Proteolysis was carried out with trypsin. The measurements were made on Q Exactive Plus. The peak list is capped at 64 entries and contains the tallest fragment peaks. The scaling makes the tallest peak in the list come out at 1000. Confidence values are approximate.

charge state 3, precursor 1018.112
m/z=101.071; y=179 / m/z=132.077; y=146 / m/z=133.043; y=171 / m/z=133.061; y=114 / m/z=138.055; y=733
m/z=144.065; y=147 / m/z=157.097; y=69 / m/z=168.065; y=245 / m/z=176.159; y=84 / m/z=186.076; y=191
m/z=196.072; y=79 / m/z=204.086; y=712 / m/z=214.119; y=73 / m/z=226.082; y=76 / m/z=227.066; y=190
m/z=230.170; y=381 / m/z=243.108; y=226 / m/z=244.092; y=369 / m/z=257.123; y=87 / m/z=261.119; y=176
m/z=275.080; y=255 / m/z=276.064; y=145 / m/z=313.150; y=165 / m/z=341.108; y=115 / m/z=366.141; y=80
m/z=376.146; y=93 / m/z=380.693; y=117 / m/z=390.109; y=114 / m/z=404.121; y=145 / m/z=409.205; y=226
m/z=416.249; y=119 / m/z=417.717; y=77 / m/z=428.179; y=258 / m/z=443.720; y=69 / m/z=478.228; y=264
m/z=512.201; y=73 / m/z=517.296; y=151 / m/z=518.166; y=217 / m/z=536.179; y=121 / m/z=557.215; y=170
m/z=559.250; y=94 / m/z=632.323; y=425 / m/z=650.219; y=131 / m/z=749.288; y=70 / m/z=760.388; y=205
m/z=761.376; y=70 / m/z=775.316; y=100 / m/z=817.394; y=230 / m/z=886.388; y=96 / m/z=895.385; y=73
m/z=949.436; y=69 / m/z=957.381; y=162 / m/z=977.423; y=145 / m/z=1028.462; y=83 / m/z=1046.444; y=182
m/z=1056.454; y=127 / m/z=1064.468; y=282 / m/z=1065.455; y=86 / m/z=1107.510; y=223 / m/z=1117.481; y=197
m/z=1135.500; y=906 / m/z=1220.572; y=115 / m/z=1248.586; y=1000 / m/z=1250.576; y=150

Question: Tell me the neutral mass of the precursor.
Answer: Result 3051.314 Da; calc: (m/z − 1.00728) × 3.

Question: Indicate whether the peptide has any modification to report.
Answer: Yes, the following: a TMT 6/10/11-plex tag on the N-terminus, carbamidomethylation on C6 and carbamidomethylation on C23.

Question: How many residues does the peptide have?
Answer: Peptide length = 26 residues.

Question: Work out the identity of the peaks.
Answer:
y_1 133.061
y_2 261.119
y_3 376.146
y_4 536.179
y_5 650.219
y_6 749.288
b_1 416.249
b_2 517.296
b_3 632.323
b_4 760.388
b_7 1064.468
b_8 1135.500
b_9 1248.586
y_2-H2O 243.108
y_2-NH3 244.092
y_4-H2O 518.166
b_8-H2O 1117.481
a_8 1107.510
int VN 214.119
int GQA 257.123
int NC(+57.02) 275.080
int C(+57.02)D 276.064
int PSQ 313.150
int NC(+57.02)D 390.109
int C(+57.02)DQ 404.121
int PSQD 428.179
imm Q 101.071
imm C(cam) 133.043
tag ion 230.170

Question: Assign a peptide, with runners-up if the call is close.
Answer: {"(+229.16)-WTDQGC(+57.02)SALPSQDEGSGQAVVNC(+57.02)DQN": 0.99}

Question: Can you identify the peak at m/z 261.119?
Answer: What appears at m/z 261.119 is y_2, namely the last 2 residues (QN), charge 1+.